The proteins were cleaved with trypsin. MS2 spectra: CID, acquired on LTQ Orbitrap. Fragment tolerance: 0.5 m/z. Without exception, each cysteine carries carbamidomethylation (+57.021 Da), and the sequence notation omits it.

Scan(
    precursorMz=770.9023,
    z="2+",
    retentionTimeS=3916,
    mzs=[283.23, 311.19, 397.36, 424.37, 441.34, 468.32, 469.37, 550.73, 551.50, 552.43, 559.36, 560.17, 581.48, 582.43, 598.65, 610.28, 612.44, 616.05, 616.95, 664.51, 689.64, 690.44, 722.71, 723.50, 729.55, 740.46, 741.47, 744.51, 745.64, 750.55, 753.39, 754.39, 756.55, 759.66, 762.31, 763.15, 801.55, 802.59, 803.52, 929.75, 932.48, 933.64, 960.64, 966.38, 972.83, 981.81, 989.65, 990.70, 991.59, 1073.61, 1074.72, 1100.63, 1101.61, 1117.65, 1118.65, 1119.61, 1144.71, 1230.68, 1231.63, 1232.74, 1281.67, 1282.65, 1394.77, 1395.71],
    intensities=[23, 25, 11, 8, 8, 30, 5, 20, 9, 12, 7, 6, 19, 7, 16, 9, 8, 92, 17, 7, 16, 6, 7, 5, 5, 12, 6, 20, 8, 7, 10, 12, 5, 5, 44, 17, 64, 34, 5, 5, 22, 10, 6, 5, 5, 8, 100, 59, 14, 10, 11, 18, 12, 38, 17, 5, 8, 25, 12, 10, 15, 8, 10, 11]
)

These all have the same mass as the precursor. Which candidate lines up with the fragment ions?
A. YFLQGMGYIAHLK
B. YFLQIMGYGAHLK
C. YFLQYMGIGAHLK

Answer: A
Count the b and y ions that match: 21 for A, 16 for B and 15 for C.

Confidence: 99%
Ions assigned:
  397.36 y3
  468.32 y4
  581.48 y5
  744.51 y6
  801.55 y7
  932.48 y8
  989.65 y9
  1117.65 y10
  559.36 y10++
  1230.68 y11
  616.05 y11++
  689.64 y12++
  311.19 b2
  424.37 b3
  552.43 b4
  740.46 b6
  960.64 b8
  1073.61 b9
  1144.71 b10
  1281.67 b11
  1394.77 b12
  1100.63 y10-NH3
  283.23 a2
  762.31 prec-H2O++
  469.37 y4 isotope
  582.43 y5 isotope
  741.47 b6 isotope
  745.64 y6 isotope
  802.59 y7 isotope
  933.64 y8 isotope
  990.70 y9 isotope
  1101.61 y10-NH3 isotope
  1118.65 y10 isotope
  1231.63 y11 isotope
  1282.65 b11 isotope
  1395.71 b12 isotope